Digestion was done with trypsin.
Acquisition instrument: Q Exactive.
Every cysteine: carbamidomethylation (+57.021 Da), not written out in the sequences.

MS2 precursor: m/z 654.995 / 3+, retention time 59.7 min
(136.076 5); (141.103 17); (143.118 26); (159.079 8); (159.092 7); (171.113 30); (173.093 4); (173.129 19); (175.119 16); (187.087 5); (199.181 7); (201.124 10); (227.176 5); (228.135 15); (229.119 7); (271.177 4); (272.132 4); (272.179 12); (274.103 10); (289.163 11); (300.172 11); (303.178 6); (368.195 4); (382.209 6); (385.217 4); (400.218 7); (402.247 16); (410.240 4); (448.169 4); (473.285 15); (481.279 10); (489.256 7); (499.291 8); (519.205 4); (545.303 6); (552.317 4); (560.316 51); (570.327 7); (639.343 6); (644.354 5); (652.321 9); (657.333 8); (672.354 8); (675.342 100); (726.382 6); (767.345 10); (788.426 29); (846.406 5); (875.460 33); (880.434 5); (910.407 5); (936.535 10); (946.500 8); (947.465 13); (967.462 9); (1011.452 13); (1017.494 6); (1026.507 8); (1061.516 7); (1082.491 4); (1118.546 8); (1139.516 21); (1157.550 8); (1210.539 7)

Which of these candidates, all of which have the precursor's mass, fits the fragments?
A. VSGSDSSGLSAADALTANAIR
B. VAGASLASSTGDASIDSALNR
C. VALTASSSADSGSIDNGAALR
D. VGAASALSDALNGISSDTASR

Selected: B, VAGASLASSTGDASIDSALNR.

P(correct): 99%
Identified fragments: 143.118 (a2), 171.113 (b2), 173.129 (int. SL-CO), 175.119 (y1), 201.124 (int. SL), 228.135 (b3), 229.119 (int. ID), 272.132 (y2-NH3), 274.103 (int. TGD), 289.163 (y2), 368.195 (b5-H2O), 385.217 (y3-NH3), 402.247 (y3), 473.285 (y4), 481.279 (b6-H2O), 499.291 (b6), 552.317 (b7-H2O), 560.316 (y5), 570.327 (b7), 639.343 (b8-H2O), 657.333 (y6-H2O), 675.342 (y6), 726.382 (b9-H2O), 788.426 (y7), 875.460 (y8), 946.500 (y9), 1017.494 (b12), 1061.516 (y10), 1118.546 (y11), 1157.550 (b14-H2O)
Another precursor seems to contribute: VAGDSLDYWAGR [z=2] - 303.178 (y3), 489.256 (y4), 652.321 (y5), 767.345 (y6), 880.434 (y7), 967.462 (y8), 1082.491 (y9), 1139.516 (y10)